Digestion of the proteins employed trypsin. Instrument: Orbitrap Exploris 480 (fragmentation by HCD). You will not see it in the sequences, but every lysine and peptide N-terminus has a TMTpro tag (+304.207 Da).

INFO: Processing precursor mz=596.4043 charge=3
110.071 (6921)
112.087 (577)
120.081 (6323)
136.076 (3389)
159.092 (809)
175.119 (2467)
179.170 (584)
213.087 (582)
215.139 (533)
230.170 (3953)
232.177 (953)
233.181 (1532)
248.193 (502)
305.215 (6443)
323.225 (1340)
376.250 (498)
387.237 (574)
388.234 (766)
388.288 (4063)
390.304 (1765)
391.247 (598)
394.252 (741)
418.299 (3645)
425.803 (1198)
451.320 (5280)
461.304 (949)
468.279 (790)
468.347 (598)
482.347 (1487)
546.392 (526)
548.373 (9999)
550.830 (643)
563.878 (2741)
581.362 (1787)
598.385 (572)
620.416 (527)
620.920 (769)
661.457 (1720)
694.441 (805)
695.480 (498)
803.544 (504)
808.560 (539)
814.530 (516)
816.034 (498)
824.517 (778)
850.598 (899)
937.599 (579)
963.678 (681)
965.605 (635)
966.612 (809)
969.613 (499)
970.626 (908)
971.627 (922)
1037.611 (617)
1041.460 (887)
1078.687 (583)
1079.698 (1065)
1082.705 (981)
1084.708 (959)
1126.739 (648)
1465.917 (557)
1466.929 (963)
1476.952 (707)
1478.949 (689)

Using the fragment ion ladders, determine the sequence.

The 3+ precursor ion, m/z 596.4043, has neutral mass 1786.191 Da.

y-ion series, C-terminus onward, starting at 19.018 (water plus a proton):
y1 451.320: +432.302 = K(+304.21)
y2 548.373: +97.053 = P
y3 661.457: +113.084 = L/I
y4 824.517: +163.060 = Y
y5 937.599: +113.082 = L/I
Beyond the last y ion, up to the whole peptide (MH+): 849.60 = possibly K(+304.21) + L/I, after taking off the terminal +304.21

b series (read from the N-terminus; start 1.007, a proton):
b1 418.299: +417.292 = L/I with the terminal +304.21
b2 850.598: +432.299 = K(+304.21)
b3 963.678: +113.080 = L/I
b4 1126.739: +163.061 = Y
(MH+ - H2O) less the final b ion: 642.45 = a gap (residues unknown)

Record: peptide LKLYLPK, matched; mass 1786.190 Da, calculated. Caveat: nothing in these steps tells L from I.

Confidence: 0.99
Peak assignments:
- 548.373: y_2
- 305.215: tag ion
- 451.320: y_1
- 418.299: b_1
- 136.076: Imm-Y
- 563.878: b_4 2+
- 390.304: a_1
- 661.457: y_3
- 482.347: b_3 2+
- 425.803: b_2 2+
- 850.598: b_2
- 824.517: y_4
- 620.920: b_5 2+ isotope
- 963.678: b_3
- 1126.739: b_4
- 937.599: y_5
- 620.416: b_5 2+